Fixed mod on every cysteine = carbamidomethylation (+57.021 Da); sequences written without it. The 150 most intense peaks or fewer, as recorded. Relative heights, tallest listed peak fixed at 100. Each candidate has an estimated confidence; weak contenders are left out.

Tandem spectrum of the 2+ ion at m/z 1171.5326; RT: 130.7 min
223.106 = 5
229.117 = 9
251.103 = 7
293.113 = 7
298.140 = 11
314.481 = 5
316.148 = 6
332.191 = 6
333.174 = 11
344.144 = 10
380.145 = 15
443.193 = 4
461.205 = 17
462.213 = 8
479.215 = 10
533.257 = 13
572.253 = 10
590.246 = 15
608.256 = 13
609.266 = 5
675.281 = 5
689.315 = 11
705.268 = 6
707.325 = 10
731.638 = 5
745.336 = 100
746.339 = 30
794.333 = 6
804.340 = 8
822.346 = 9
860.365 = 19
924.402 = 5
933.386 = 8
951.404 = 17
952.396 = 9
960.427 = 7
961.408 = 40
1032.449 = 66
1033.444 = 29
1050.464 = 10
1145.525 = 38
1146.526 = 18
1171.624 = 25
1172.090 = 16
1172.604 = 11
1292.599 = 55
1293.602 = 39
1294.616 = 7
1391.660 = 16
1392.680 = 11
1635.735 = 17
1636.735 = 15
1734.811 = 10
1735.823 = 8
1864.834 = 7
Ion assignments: 223.106 [internal SY-CO] | 229.117 [b(2)] | 251.103 [internal SY] | 293.113 [internal YE] | 298.140 [b(3)-H2O] | 316.148 [b(3)] | 333.174 [y(3)] | 344.144 [internal EVD] | 380.145 [internal SYE] | 461.205 [b(4)-H2O] | 479.215 [b(4)] | 533.257 [y(5)] | 590.246 [b(5)-H2O] | 608.256 [b(5)] | 689.315 [b(6)-H2O] | 707.325 [b(6)] | 745.336 [y(7)] | 746.339 [y(7) M+1] | 804.340 [b(7)-H2O] | 822.346 [b(7)] | 860.365 [y(8)] | 933.386 [b(8)-H2O] | 951.404 [b(8)] | 961.408 [y(9)] | 1032.449 [y(10)] | 1033.444 [y(10) M+1] | 1050.464 [b(9)] | 1145.525 [y(11)] | 1146.526 [y(11) M+1] | 1292.599 [y(12)] | 1293.602 [y(12) M+1] | 1391.660 [y(13)] | 1635.735 [y(15)] | 1636.735 [y(15) M+1] | 1734.811 [y(16)] | 1735.823 [y(16) M+1]
Hits:
#1 EVSYEVDEVFIATDPDAEGEK - 99%
Mods: none | Mass error: +0.9 ppm | Explained intensity: 82% | Bond coverage: 15 of 20 | Stretches of unproven order: E1-V2, P15-D16, A17-E18, G19-K21

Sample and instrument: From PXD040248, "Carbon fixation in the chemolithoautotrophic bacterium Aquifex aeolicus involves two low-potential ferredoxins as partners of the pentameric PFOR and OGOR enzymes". The material is from Aquifex aeolicus. Sample conditions: strain: VF5; material: cells; medium: SME mineral medium with H2/CO2 and thiosulfate; time: late exponential phase; extract: soluble fraction. The enzyme used for digestion was trypsin. Mass spectrometer Q Exactive, fragmentation HCD.